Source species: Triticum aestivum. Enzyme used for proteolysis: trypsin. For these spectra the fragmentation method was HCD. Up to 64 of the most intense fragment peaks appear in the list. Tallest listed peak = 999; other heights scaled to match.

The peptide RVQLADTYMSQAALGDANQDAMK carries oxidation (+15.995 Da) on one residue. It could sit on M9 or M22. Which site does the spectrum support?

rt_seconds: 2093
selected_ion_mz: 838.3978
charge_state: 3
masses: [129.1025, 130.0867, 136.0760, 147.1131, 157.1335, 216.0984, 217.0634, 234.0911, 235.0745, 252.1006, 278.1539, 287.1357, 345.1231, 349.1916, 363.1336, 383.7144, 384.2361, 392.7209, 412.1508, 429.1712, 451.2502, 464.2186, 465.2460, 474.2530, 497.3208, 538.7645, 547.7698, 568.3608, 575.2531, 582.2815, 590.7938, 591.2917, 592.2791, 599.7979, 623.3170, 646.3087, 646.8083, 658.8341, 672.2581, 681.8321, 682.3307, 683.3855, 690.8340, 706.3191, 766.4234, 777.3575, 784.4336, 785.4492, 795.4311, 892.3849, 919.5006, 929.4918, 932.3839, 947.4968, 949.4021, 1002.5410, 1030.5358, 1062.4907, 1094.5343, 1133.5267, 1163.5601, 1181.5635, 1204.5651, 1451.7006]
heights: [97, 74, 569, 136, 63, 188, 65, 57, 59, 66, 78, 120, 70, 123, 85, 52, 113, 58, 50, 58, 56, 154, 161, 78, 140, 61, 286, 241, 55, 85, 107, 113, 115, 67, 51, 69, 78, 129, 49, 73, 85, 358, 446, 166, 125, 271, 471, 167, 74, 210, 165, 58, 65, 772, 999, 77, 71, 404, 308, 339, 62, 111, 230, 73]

The fragment evidence, b12++ at 690.8340, y9 at 949.4021 and y10 at 1062.4907, agrees with M9 but not with M22. M9 carries the modification: RVQLADTYM[Oxidation]SQAALGDANQDAMK.

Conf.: 0.99
Peak labels: y9 949.4021 | b8 947.4968 | Imm-Y 136.0760 | b7 784.4336 | b12++ 690.8340 | y10 1062.4907 | b6 683.3855 | y11 1133.5267 | b9 1094.5343 | b9++ 547.7698 | y7 777.3575 | b5 568.3608 | y12 1204.5651 | y8 892.3849 | internal SQ 216.0984 | y6 706.3191 | a8 919.5006 | b8-H2O++ 465.2460 | y4 464.2186 | b4 497.3208 | y1 147.1131 | b7-H2O 766.4234 | y3 349.1916 | internal SQA 287.1357 | y5 592.2791 | b3 384.2361 | b10++ 591.2917 | b10 1181.5635 | y1-H2O 129.1025 | internal M[Oxidation]SQ 363.1336 | b12-H2O++ isotope 682.3307 | b10-H2O++ 582.2815 | b8++ 474.2530 | y2 278.1539 | b11-NH3++ 646.8083 | y1-NH3 130.0867 | b13 1451.7006 | b12-H2O++ 681.8321 | b9-CH4SO 1030.5358 | internal M[Oxidation]SQ-H2O 345.1231 | b11-H2O++ 646.3087 | y9-NH3 932.3839 | internal M[Oxidation]S-H2O 217.0634 | b10-H2O 1163.5601 | b9-H2O++ 538.7645 | internal M[Oxidation]S 235.0745 | b8-H2O 929.4918 | b7++ 392.7209 | internal DANQ 429.1712 | y5-NH3 575.2531 | b7-H2O++ 383.7144